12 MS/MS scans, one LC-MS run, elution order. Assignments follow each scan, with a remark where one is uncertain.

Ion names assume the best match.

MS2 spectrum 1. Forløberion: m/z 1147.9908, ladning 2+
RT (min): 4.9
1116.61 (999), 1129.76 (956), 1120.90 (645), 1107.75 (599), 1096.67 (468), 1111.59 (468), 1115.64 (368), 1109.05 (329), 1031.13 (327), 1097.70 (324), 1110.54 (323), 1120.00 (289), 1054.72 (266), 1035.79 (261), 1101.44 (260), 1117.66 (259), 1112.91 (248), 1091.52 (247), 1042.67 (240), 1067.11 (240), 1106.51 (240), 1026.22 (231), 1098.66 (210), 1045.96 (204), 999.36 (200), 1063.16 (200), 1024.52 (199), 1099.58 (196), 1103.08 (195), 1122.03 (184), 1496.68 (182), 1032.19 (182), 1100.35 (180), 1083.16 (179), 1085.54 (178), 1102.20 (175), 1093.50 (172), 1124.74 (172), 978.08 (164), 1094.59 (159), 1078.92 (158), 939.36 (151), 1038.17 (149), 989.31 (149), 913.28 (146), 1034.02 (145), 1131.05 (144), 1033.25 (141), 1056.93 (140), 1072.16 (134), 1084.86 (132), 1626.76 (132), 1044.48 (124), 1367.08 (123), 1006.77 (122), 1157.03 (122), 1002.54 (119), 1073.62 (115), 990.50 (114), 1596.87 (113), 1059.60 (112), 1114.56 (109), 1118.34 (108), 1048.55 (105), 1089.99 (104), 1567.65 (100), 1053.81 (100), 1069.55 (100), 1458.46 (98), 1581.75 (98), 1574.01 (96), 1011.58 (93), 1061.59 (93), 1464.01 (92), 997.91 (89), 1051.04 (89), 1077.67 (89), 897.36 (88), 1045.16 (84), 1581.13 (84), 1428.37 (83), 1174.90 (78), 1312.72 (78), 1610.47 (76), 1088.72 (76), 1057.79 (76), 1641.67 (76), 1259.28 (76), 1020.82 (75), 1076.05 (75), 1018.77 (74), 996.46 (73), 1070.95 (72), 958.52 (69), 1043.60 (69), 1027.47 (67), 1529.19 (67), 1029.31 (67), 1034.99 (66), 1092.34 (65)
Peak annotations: no assignments
Top hit: no confident match

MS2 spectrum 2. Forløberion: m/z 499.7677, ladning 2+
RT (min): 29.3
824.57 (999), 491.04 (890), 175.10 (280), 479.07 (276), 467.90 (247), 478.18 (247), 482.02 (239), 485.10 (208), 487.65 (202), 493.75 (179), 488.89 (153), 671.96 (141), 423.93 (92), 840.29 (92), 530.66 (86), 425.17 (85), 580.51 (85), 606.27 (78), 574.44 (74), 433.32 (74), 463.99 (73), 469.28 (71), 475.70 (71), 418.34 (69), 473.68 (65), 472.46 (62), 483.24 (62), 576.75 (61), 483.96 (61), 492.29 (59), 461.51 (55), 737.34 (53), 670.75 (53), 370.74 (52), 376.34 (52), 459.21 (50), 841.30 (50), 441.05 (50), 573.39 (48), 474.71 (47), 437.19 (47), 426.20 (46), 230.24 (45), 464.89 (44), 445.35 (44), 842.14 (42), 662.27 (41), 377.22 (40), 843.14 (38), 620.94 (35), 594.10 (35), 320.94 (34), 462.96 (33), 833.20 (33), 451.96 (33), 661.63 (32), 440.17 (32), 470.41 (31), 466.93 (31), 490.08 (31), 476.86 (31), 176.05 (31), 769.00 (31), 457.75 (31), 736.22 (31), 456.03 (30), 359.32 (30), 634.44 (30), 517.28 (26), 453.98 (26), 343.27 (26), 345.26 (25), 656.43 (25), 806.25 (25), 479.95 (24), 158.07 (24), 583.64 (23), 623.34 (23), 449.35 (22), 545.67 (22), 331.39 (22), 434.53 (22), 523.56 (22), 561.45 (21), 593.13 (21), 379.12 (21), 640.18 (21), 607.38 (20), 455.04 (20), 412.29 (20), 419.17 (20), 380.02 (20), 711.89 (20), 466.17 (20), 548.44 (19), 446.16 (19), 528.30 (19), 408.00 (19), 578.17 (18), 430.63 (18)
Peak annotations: no assignments
Top hit: no confident match

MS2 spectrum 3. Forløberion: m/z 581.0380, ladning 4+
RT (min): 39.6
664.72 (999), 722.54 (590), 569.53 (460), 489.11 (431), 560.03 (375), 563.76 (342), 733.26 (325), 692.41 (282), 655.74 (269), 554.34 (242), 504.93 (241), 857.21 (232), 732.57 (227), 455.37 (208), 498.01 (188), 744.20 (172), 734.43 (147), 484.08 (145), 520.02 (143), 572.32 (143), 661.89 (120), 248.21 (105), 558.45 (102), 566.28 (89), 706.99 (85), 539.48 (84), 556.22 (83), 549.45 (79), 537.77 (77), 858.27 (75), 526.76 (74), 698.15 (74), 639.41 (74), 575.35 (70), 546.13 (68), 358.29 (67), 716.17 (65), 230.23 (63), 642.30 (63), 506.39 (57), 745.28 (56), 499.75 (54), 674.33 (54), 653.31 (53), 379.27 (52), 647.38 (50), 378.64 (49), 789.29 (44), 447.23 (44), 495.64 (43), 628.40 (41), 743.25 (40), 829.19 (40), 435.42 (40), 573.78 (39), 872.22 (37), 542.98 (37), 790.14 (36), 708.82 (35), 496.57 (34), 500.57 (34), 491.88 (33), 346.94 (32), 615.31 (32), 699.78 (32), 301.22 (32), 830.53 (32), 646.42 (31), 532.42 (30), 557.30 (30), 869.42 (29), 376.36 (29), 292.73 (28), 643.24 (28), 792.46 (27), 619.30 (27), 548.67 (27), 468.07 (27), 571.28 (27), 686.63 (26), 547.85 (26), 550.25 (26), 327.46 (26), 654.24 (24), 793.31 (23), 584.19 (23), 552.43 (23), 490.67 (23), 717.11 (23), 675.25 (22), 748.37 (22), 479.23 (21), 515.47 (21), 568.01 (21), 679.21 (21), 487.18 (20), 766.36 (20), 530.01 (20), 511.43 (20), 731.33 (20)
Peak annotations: no assignments
Top hit: unassigned

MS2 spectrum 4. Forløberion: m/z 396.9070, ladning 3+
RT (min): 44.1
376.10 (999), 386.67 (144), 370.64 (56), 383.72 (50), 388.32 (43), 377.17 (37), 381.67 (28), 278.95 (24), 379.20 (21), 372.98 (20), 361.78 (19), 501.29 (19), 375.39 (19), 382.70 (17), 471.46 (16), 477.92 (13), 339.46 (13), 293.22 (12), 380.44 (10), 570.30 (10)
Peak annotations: no assignments
Top hit: unknown

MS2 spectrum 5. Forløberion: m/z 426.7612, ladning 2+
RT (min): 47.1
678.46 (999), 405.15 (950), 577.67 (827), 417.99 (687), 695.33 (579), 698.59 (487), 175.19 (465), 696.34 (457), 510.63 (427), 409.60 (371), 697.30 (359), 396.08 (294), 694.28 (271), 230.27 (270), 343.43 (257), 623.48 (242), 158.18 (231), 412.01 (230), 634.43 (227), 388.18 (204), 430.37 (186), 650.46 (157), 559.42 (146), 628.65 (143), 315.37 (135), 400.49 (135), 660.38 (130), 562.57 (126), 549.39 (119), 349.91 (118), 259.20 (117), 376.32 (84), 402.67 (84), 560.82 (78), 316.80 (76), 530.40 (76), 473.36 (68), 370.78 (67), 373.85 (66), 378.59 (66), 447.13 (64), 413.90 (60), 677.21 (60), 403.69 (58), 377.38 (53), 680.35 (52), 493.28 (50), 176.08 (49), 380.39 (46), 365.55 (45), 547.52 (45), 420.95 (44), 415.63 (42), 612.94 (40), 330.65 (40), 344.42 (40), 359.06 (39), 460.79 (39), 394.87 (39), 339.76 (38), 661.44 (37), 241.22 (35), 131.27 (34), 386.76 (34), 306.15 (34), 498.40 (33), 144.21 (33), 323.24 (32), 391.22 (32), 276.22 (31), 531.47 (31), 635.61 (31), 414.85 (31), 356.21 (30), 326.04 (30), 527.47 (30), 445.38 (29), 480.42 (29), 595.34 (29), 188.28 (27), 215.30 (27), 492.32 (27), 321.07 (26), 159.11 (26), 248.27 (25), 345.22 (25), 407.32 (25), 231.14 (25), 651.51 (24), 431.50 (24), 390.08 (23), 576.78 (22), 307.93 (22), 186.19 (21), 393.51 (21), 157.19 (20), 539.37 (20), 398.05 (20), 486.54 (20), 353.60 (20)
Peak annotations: no assignments
Top hit: no confident match

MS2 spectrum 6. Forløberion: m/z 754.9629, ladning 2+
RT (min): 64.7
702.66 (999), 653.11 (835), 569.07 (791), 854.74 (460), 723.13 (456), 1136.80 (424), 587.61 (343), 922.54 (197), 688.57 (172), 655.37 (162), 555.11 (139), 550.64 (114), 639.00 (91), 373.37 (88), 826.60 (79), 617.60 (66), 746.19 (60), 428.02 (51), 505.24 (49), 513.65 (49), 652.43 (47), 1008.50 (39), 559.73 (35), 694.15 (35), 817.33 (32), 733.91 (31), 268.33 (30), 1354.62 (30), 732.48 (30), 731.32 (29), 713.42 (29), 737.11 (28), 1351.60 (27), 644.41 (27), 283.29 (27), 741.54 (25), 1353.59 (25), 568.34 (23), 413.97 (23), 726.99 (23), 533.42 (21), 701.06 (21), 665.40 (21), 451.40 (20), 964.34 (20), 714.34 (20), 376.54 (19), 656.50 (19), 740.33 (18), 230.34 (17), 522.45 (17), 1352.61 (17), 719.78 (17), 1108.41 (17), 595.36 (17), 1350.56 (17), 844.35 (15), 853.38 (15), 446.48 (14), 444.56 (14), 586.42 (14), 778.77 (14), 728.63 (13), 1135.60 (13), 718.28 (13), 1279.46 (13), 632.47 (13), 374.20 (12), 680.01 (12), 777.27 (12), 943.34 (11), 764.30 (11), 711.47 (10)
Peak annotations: 373.37 (y4); 655.37 (y7 +PGQ); 922.54 (y10 +PGL); 587.61 (b1 +[TMT6plex]-K[TMT6plex]); 741.54 (b3 +PG); 854.74 (b4 +L); 1136.80 (b7 +PGQ); 569.07 (b7^2); 653.11 (b9^2 +PA); 702.66 (b10^2 +V); 826.60 (a4); 746.19 (precursor-H2O^2); 374.20 (y4 iso1)
Top hit: [TMT6plex]-K[TMT6plex]PGLPGQPAVS, very likely
Share of listed intensity explained: 66% | Taxon: Homo sapiens | Residues whose order the peaks leave open: P2-G3, P5-Q7, P8-A9

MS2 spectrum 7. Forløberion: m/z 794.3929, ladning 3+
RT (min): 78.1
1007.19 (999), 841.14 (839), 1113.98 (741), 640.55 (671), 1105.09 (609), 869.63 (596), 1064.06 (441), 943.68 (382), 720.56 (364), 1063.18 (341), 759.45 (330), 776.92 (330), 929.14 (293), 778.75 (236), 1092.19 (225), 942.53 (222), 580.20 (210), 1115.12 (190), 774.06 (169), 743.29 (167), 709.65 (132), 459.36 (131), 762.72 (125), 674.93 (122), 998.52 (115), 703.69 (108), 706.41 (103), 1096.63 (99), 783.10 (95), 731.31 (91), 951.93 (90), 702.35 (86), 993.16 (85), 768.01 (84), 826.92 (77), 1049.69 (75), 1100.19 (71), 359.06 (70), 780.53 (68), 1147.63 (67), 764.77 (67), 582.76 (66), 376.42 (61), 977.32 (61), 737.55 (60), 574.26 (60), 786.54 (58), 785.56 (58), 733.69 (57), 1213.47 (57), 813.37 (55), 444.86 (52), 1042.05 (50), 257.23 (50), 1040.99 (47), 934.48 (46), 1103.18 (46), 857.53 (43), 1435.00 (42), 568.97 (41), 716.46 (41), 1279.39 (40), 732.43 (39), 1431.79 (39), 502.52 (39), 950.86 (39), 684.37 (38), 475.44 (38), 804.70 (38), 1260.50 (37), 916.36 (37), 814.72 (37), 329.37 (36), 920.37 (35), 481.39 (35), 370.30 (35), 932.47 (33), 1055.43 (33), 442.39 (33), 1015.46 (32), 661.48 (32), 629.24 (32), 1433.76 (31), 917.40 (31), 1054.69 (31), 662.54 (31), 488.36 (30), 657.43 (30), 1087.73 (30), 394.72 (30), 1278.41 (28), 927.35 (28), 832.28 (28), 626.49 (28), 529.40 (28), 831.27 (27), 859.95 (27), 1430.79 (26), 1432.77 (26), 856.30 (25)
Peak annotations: no assignments
Top hit: none found

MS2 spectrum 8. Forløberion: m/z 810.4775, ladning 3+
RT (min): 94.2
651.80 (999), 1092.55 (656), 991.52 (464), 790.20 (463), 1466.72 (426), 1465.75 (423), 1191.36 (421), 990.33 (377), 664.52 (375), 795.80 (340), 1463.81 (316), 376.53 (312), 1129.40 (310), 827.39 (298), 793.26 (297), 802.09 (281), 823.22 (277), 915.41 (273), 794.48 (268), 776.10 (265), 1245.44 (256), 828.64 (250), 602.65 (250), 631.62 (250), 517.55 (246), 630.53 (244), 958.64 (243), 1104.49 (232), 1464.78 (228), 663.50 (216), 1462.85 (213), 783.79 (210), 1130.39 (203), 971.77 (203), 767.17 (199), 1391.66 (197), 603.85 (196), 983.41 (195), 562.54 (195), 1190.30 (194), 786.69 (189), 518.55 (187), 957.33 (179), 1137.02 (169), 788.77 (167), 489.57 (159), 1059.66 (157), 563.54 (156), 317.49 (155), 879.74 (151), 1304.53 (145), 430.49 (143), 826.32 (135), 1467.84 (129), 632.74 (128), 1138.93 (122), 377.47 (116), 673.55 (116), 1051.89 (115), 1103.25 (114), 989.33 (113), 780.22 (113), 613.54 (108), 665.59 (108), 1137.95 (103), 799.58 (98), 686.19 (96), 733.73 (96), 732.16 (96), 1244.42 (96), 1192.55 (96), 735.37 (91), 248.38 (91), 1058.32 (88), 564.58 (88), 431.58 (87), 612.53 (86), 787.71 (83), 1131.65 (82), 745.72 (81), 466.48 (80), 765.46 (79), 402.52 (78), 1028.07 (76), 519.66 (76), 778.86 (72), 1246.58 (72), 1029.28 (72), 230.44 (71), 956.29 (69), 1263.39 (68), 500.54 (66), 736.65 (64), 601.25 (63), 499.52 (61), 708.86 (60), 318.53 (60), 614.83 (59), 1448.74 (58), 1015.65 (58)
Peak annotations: no assignments
Top hit: unknown

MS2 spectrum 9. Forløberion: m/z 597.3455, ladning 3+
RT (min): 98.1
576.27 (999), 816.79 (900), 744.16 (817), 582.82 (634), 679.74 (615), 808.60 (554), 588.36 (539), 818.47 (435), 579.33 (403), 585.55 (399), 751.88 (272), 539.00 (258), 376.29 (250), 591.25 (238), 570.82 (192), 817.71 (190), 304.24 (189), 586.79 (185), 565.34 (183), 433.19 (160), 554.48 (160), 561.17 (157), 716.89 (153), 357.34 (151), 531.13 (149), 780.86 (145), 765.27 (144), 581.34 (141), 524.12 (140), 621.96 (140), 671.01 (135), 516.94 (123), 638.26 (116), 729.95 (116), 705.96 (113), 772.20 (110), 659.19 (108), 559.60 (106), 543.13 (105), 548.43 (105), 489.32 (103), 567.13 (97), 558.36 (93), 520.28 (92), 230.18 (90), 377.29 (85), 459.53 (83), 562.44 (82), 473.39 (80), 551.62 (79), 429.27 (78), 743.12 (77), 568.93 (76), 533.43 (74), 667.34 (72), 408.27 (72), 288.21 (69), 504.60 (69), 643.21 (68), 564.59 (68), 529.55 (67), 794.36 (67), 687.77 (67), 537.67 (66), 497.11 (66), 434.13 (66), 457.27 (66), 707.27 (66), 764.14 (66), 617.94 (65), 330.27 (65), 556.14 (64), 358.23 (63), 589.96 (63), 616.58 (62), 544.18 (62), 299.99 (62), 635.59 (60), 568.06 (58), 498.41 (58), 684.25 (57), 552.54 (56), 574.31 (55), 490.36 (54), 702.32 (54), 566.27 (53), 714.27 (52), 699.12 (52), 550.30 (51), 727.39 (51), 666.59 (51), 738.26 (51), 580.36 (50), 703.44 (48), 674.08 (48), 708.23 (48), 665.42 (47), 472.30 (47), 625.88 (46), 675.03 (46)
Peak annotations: 304.24 (y2 +ER); 433.19 (y3 +E); 548.43 (y4 +D); 716.89 (y10^2); 457.27 (b2 +[TMT6plex]-QV); 588.36 (b3 +M); 621.96 (b7^2); 679.74 (b8^2 +D); 744.16 (b9^2 +E); 808.60 (b10^2 +E)
Top hit: [TMT6plex]-QVMALLK[TMT6plex]DEER, likely

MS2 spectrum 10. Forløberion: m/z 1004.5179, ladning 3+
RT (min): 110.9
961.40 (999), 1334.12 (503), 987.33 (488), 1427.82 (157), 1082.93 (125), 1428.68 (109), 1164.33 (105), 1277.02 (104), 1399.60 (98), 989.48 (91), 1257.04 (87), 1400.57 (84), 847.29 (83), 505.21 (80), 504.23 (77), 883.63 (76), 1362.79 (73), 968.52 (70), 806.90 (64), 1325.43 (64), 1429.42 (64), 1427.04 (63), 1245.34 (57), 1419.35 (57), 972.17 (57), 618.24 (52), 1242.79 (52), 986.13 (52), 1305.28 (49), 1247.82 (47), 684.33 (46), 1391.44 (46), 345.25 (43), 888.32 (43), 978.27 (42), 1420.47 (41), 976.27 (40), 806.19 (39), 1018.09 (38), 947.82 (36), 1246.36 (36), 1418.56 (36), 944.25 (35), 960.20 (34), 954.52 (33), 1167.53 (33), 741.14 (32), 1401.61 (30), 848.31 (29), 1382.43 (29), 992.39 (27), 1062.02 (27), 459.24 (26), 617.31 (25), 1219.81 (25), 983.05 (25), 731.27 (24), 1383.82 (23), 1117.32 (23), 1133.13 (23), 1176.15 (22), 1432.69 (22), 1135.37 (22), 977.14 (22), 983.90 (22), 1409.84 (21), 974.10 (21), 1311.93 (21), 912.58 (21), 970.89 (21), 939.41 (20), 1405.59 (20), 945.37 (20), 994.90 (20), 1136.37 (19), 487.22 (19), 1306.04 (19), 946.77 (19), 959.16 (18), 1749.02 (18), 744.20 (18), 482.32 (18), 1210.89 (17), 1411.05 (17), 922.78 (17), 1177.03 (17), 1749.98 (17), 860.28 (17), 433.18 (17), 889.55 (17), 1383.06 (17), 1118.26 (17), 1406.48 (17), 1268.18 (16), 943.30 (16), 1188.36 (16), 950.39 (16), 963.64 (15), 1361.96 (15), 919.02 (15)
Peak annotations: no assignments
Top hit: unknown

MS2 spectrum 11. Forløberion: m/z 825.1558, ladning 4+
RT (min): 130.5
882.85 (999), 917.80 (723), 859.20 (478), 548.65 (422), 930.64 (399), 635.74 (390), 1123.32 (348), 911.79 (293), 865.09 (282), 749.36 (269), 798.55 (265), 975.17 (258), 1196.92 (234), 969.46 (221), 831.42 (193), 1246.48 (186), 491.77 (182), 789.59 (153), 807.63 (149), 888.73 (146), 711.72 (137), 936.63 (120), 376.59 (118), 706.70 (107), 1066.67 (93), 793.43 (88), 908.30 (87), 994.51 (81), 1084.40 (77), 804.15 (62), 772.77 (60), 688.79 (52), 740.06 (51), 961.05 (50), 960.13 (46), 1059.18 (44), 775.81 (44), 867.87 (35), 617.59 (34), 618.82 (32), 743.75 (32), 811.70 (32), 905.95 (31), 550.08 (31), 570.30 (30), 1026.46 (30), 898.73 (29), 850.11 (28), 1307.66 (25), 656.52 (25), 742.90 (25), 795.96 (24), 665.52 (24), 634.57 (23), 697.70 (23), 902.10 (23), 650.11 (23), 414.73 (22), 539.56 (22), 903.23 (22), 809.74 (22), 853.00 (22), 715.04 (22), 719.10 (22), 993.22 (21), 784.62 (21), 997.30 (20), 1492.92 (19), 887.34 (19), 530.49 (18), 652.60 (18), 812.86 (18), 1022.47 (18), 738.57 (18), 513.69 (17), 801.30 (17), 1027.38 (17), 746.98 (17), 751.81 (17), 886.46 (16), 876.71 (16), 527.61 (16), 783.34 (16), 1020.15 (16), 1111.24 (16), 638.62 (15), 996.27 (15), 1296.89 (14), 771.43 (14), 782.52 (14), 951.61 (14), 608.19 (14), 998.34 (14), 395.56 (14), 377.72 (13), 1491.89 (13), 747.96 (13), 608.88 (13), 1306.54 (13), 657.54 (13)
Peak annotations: 376.59 (y1 +K[TMT6plex]); 491.77 (y2 +D); 548.65 (y3 +G); 635.74 (y4 +S); 706.70 (y5 +A); 807.63 (y6 +T); 650.11 (b10^2); 811.70 (b12^2 +WH); 1066.67 (b17^2); 711.72 (b17^3); 1123.32 (b18^2 +L); 749.36 (b18^3); 1196.92 (b19^2 +F); 1246.48 (b20^2 +V); 831.42 (b20^3); 865.09 (b21^3 +T); 917.80 (b23^3 +AS); 975.17 (b25^3 +GD); 617.59 (y4-H2O); 688.79 (y5-H2O); 789.59 (y6-H2O); 665.52 (b5-H2O); 888.73 (y7-H2O or b22^3); 377.72 (y1 iso1)
Top hit: [TMT6plex]-GHGDSVDQLC[Carbamidomethyl]WHPSNPDLFVTASGDK[TMT6plex], very likely
Share of listed intensity explained: 50% | Taxon: Homo sapiens | Residues whose order the peaks leave open: G1-C10, W11-H12, P13-D17

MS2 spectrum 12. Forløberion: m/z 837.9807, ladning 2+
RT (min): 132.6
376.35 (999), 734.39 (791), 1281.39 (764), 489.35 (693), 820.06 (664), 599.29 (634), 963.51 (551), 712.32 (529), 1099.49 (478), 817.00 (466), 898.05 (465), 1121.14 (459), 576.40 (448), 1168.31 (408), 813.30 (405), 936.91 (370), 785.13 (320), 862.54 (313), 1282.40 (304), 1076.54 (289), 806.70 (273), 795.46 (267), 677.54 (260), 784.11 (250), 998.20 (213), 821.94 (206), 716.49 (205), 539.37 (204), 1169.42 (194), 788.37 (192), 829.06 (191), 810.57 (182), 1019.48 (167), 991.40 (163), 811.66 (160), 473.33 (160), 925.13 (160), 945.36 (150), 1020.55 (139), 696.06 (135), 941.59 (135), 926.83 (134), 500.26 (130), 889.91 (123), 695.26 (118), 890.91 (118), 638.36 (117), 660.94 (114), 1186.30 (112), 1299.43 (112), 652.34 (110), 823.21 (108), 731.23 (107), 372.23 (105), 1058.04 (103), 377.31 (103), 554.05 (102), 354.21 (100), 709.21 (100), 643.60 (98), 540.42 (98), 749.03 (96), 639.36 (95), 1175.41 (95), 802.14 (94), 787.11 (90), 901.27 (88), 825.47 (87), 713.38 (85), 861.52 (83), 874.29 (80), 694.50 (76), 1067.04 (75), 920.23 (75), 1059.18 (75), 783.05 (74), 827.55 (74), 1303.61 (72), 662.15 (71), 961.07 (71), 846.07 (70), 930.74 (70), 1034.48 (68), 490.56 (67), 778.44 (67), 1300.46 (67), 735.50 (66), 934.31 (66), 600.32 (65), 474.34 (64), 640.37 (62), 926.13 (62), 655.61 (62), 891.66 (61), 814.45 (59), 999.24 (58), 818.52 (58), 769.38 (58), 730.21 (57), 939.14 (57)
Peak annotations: no assignments
Top hit: no peptide assigned

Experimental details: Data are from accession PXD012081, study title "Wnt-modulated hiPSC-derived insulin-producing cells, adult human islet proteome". Taxon: Homo sapiens. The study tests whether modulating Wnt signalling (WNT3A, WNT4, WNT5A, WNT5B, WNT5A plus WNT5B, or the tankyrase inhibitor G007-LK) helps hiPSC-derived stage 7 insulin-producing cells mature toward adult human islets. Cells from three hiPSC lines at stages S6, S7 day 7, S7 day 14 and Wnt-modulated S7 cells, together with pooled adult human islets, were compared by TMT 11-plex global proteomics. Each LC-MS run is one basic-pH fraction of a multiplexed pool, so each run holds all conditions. Recorded for this sample: run type: fraction series; material: hiPSC-derived pancreatic endocrine cells and adult pancreatic islets (mixed in TMT pool); extract: basic pH reversed-phase peptide fraction. Protein digestion was performed with trypsin. Acquisition: CID on Orbitrap Fusion. The fragment scans are low resolution (about ±0.5 m/z).